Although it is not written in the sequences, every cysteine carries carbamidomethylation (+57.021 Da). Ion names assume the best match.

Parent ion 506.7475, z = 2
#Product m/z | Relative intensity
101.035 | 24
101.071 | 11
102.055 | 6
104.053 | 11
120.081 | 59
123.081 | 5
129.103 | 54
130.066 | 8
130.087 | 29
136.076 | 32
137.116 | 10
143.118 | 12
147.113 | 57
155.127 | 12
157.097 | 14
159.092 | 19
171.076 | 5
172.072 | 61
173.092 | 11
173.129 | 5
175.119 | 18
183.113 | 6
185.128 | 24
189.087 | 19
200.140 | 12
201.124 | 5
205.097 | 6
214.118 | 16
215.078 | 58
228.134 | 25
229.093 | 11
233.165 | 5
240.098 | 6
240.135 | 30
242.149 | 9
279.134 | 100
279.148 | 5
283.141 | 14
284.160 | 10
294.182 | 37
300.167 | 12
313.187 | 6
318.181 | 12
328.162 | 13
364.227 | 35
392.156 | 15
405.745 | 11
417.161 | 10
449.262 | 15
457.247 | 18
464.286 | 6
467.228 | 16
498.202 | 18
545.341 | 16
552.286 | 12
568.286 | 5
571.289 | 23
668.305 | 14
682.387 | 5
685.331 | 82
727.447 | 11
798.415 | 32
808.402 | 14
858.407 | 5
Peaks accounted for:
147.11,y1 +K
294.18,y2 +F
457.25,y3 +Y
571.29,y4 +N
685.33,y5 +N
798.42,y6 +I
101.04,b1 +(carb)-G
215.08,b2 +N
328.16,b3 +I
129.10,y1-18
130.09,y1-17
668.31,y5-17
300.17,a3
392.16,internal-NNY
120.08,imm. F
136.08,imm. Y
Interpretation: (carb)-GNINNYFK (confidence 99%)
Elemental formula: C45H65N13O14 | Calculated monoisotopic mass: 1011.4774 Da | Share of listed intensity explained: 44% | Backbone bonds with an ion: 7 of 7 | Source protein: Nucleosome-remodeling factor subunit BPTF (BPTF, Q12830) | Taxon: Homo sapiens | Stretches of unproven order: none

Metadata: Organism(s): Homo sapiens. Sample conditions: material: cells; strain: 143B.TK- and its rho0 derivative (mixed); method: SILAC labelling, Q Exactive; silac mix: rho0 cells versus parental 143B.TK- cells. The digest was prepared with trypsin. Note that fragmentation was by HCD.